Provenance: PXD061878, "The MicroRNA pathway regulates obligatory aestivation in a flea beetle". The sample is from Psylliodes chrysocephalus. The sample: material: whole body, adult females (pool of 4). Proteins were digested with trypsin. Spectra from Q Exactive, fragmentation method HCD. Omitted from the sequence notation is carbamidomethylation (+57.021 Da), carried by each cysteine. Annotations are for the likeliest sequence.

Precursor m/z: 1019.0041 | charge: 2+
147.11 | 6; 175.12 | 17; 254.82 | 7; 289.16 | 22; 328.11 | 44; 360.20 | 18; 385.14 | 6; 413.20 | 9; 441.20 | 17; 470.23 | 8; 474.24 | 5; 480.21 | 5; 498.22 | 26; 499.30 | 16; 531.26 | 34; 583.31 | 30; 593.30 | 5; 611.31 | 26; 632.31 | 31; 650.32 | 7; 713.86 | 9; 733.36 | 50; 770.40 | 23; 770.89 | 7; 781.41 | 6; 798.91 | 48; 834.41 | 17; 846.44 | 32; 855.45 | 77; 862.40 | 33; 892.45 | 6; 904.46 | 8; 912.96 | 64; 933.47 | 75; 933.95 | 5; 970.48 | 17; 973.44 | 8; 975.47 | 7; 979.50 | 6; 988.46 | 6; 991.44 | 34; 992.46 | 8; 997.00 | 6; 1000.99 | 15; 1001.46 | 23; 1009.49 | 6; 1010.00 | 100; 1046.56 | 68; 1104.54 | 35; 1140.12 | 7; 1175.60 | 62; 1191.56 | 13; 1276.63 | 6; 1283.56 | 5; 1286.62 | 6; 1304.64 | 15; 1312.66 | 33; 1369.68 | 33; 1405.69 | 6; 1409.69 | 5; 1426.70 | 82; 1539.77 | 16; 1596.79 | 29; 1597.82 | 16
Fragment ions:
prec-H2O^2	1010.00
y15	1426.70
y18^2	855.45
y10	933.47
y11	1046.56
y19^2	912.96
y12	1175.60
y8	733.36
y17^2	798.91
b3	328.11
b11	1104.54
b10	991.44
y6	531.26
b9	862.40
y13	1312.66
y14	1369.68
y9	846.44
y7	632.31
a6	583.31
y17	1596.79
b5	498.22
b6	611.31
y16^2	770.40
y3	289.16
y4	360.20
b4	441.20
y1	175.12
a9	834.41
y20^2	970.48
y16	1539.77
b13	1304.64
b12	1191.56
a4	413.20
y15^2	713.86
b10-H2O	973.44
a5	470.23
y19-NH3^2	904.46
b7-H2O	650.32
b13-H2O	1286.62
b14	1405.69
b6-H2O	593.30
y5	474.24
y15-NH3	1409.69
b5-H2O	480.21
Best hit: PDDLGLGGHELSLTTGNAGGR (0.99)
Modified residues: none
Chemical formula: C84H137N27O32
Monoisotopic mass: 2035.9923 Da
Explained intensity: 88%
Species: Psylliodes chrysocephalus
Cleavage: one end was not made by the enzyme
Order taken from the database: none